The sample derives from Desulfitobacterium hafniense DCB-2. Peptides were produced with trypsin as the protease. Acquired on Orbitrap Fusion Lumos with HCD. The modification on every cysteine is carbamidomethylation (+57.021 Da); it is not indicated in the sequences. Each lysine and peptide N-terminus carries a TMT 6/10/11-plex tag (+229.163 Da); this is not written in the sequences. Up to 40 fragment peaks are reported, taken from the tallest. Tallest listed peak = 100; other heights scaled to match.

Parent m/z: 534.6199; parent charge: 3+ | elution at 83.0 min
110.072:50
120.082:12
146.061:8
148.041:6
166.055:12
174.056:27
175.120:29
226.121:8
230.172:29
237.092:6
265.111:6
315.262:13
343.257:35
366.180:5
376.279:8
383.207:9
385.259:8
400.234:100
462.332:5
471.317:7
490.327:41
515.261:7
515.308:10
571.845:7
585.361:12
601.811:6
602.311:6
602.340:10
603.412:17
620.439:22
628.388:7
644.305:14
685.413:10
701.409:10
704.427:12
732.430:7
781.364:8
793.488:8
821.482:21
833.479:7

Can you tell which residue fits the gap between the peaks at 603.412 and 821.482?
Observed difference: 218.070. Matching residue: tryptophan (W) with dioxidation. Residue mass: 218.069.

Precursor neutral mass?
1600.838 Da, found by subtracting 1.00728 from the m/z and multiplying the difference by 3.

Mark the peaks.
175.120 y1, 400.234 y3, 515.261 y4, 644.305 y5, 781.364 y6, 343.257 b1, 490.327 b2, 603.412 b3, 821.482 b4, 601.811 b7²⁺, 383.207 y3-NH3, 315.262 a1, 462.332 a2, 793.488 a4, 226.121 int. PQ, 110.072 imm(H), 120.082 imm(F), 230.172 tag ion, 602.311 b7²⁺ M+1

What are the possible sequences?
IFIW(diox)HEDPQR [0.90]

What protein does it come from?
UDP-N-acetylmuramate--L-alanine ligase (murC, Q24ZG1), residues 210 to 219.